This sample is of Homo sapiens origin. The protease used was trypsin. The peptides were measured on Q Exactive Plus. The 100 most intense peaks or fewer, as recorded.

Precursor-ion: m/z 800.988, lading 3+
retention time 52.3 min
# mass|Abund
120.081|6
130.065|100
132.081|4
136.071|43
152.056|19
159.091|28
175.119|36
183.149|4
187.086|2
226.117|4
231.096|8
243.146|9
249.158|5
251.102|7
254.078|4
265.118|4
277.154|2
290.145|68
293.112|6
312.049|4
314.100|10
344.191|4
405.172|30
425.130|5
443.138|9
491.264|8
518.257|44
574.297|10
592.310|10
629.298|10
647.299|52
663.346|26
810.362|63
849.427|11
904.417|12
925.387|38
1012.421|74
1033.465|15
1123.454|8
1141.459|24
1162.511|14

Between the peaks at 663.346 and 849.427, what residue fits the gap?
That is a gap of 186.081, so it matches tryptophan (W) (residue mass 186.079).

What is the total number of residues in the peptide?
It has 19 residues.

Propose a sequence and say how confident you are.
KNTFTAWS[Phospho]DEESDYEIDDR
Chance of being right: 99%

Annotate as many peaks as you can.
y1 at 175.119; y2 at 290.145; y3 at 405.172; y4 at 518.257; y5 at 647.299; y6 at 810.362; y7 at 925.387; y8 at 1012.421; y9 at 1141.459; b2 at 243.146; b3 at 344.191; b4 at 491.264; b5 at 592.310; b6 at 663.346; b7 at 849.427; y9-H2O at 1123.454; b2-NH3 at 226.117; b5-H2O at 574.297; b9-H3PO4 at 1033.465; b10-H3PO4 at 1162.511; int. YE-CO at 265.118; int. YE at 293.112; Imm-F at 120.081; Imm-W at 159.091